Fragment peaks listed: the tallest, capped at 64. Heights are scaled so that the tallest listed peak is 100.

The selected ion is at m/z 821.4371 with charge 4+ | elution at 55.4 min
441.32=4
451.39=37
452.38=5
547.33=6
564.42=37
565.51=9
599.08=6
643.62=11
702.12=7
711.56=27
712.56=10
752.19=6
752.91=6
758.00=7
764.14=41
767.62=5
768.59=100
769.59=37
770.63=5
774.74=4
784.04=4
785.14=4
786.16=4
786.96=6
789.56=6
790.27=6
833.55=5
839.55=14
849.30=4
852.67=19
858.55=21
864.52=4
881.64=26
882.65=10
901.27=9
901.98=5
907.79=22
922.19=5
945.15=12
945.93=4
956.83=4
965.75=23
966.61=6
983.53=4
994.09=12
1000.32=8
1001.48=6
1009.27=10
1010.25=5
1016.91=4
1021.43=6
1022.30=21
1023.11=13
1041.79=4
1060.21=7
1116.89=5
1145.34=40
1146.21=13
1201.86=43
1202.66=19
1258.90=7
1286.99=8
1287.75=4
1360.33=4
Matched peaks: 451.39 y1+; 564.42 y2+; 711.56 y3+; 768.59 y4+; 881.64 y5+; 441.32 y5++; 547.33 b2+; 922.19 b15++; 965.75 b16++; 1009.27 b17++; 1145.34 b20++; 1201.86 b21++; 983.53 b6-H2O+; 786.96 b13-H2O++; 1000.32 b17-H2O++; 858.55 a5+; 452.38 y1+ iso1; 565.51 y2+ iso1; 712.56 y3+ iso1; 769.59 y4+ iso1; 882.65 y5+ iso1
Interpretation: (itraq8)-IEPELDGSSAVTSHDSSTNGLIGFIK(itraq8)
Probability: 99%
Monoisotopic mass: 3281.7241 Da
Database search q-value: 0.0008
Residues whose order the peaks leave open: I1-E2, P3-D15, T18-G20

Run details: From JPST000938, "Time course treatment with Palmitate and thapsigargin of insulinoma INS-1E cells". The biological source of the sample is Rattus rattus. Protease for the digest: trypsin. The instrument in this experiment was LTQ Orbitrap Velos; ions were fragmented by CID. MS2 resolution: low (0.5 m/z tolerance).